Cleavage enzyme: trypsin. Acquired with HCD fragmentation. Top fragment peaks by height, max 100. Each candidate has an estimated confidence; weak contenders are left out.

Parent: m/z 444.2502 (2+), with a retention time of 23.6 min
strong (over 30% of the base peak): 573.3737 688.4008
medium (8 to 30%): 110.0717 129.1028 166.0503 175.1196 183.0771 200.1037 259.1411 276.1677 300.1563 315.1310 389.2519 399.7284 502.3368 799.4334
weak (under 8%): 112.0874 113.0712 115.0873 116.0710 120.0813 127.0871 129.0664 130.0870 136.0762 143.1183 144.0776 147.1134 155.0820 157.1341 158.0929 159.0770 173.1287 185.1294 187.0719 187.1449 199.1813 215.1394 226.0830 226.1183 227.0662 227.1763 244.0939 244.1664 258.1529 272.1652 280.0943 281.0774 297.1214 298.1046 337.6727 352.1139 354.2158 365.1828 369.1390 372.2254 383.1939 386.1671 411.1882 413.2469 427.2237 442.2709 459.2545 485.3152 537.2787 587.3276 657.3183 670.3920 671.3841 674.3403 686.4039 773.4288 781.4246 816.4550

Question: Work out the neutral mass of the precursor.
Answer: Applying (m/z − 1.00728) × 2 yields 886.486 Da.

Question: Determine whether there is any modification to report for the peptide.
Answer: None.

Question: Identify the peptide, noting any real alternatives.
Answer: AQDALLTR
Reliability: confident, 99%

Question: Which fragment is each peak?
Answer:
112.0874	imm. R-NH3
157.1341	int(AL-CO)
158.0929	y1-NH3
159.0770	int(DA-CO)
175.1196	y1
183.0771	b2-NH3
185.1294	int(AL)
187.0719	int(DA)
187.1449	int(LT-CO)
199.1813	int(LL-CO)
200.1037	b2
215.1394	int(LT)
227.1763	int(LL)
244.0939	int(QD)
259.1411	y2-NH3
276.1677	y2
297.1214	b3-H2O
298.1046	b3-NH3
300.1563	int(DAL)
315.1310	b3
369.1390	b4-NH3
372.2254	y3-NH3
386.1671	b4
389.2519	y3
399.7284	y7-H2O++
485.3152	y4-NH3
502.3368	y4
573.3737	y5
670.3920	y6-H2O
688.4008	y6
799.4334	y7-NH3
816.4550	y7

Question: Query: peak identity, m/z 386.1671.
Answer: m/z 386.1671: b4, the first 4 residues (AQDA), charge 1+.

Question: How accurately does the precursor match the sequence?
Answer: The deviation from the calculated m/z of 444.2509 is -1.6 ppm.

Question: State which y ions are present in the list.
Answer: y1, y2, y3, y4, y5, y6 and y7.